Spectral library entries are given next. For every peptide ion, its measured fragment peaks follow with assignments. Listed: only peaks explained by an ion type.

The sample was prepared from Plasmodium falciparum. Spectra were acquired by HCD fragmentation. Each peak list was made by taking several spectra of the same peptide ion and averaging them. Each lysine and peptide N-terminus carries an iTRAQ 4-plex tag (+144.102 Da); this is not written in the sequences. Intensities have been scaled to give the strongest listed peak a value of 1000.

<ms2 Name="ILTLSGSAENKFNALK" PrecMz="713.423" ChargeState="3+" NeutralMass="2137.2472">
<ms2>
  <pt mz="145.11" relInt="503" label="whole tag"/>
  <pt mz="187.14" relInt="109" label="int LT-CO"/>
  <pt mz="197.13" relInt="94" label="int LT-H2O"/>
  <pt mz="201.12" relInt="140" label="int LS"/>
  <pt mz="215.14" relInt="120" label="int LT"/>
  <pt mz="230.20" relInt="135" label="a1"/>
  <pt mz="258.19" relInt="276" label="b1"/>
  <pt mz="291.22" relInt="1000" label="y1"/>
  <pt mz="371.28" relInt="120" label="b2"/>
  <pt mz="404.30" relInt="298" label="y2"/>
  <pt mz="454.32" relInt="412" label="b3-H2O"/>
  <pt mz="472.33" relInt="169" label="b3"/>
  <pt mz="475.34" relInt="150" label="y3"/>
  <pt mz="561.85" relInt="235" label="y7++"/>
  <pt mz="567.40" relInt="93" label="b4-H2O"/>
  <pt mz="585.41" relInt="78" label="b4"/>
  <pt mz="589.38" relInt="202" label="y4"/>
  <pt mz="626.37" relInt="80" label="y8++"/>
  <pt mz="654.43" relInt="73" label="b5-H2O"/>
  <pt mz="661.89" relInt="74" label="y9++"/>
  <pt mz="672.44" relInt="74" label="b5"/>
  <pt mz="701.91" relInt="75" label="b11++"/>
  <pt mz="705.40" relInt="115" label="y10++"/>
  <pt mz="707.42" relInt="92" label="p-H2O+++"/>
  <pt mz="707.75" relInt="142" label="p-NH3+++"/>
  <pt mz="733.91" relInt="194" label="y11++"/>
  <pt mz="736.45" relInt="197" label="y5"/>
  <pt mz="777.43" relInt="468" label="y12++"/>
  <pt mz="825.46" relInt="81" label="y13-NH3++"/>
  <pt mz="833.97" relInt="254" label="y13++"/>
  <pt mz="884.50" relInt="350" label="y14++"/>
  <pt mz="932.53" relInt="82" label="y15-NH3++"/>
  <pt mz="941.04" relInt="336" label="y15++"/>
</ms2>
</ms2>
Estimated confidence: very strong, 99%

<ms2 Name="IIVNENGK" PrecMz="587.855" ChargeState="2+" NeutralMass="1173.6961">
<ms2>
  <pt mz="102.06" relInt="89" label="imm E"/>
  <pt mz="145.11" relInt="1000" label="whole tag"/>
  <pt mz="216.10" relInt="44" label="int NE-CO"/>
  <pt mz="230.20" relInt="231" label="a1"/>
  <pt mz="244.09" relInt="33" label="int NE"/>
  <pt mz="258.19" relInt="483" label="b1"/>
  <pt mz="291.22" relInt="704" label="y1"/>
  <pt mz="331.21" relInt="35" label="y2-NH3"/>
  <pt mz="343.28" relInt="34" label="a2"/>
  <pt mz="348.24" relInt="217" label="y2"/>
  <pt mz="371.28" relInt="299" label="b2"/>
  <pt mz="442.35" relInt="40" label="a3"/>
  <pt mz="445.26" relInt="85" label="y3-NH3"/>
  <pt mz="462.28" relInt="209" label="y3"/>
  <pt mz="470.35" relInt="129" label="b3"/>
  <pt mz="573.31" relInt="63" label="y4-H2O"/>
  <pt mz="579.35" relInt="103" label="p-NH3++"/>
  <pt mz="584.39" relInt="54" label="b4"/>
  <pt mz="591.33" relInt="118" label="y4"/>
  <pt mz="688.34" relInt="63" label="y5-NH3"/>
  <pt mz="705.37" relInt="329" label="y5"/>
  <pt mz="713.44" relInt="54" label="b5"/>
  <pt mz="787.42" relInt="48" label="y6-NH3"/>
  <pt mz="804.44" relInt="287" label="y6"/>
  <pt mz="900.50" relInt="47" label="y7-NH3"/>
  <pt mz="917.52" relInt="268" label="y7"/>
</ms2>
</ms2>
Estimated confidence: very strong, 99%

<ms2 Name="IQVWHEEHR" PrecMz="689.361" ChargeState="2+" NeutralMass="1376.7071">
<ms2>
  <pt mz="110.07" relInt="448" label="imm H"/>
  <pt mz="145.11" relInt="409" label="whole tag"/>
  <pt mz="175.12" relInt="624" label="y1"/>
  <pt mz="258.19" relInt="319" label="b1"/>
  <pt mz="312.18" relInt="518" label="y2"/>
  <pt mz="386.25" relInt="471" label="b2"/>
  <pt mz="457.32" relInt="539" label="a3"/>
  <pt mz="485.32" relInt="972" label="b3"/>
  <pt mz="570.26" relInt="465" label="y4"/>
  <pt mz="707.32" relInt="1000" label="y5"/>
  <pt mz="893.40" relInt="896" label="y6"/>
  <pt mz="992.45" relInt="313" label="y7"/>
  <pt mz="1120.53" relInt="306" label="y8"/>
</ms2>
</ms2>
Estimated confidence: very strong, 99%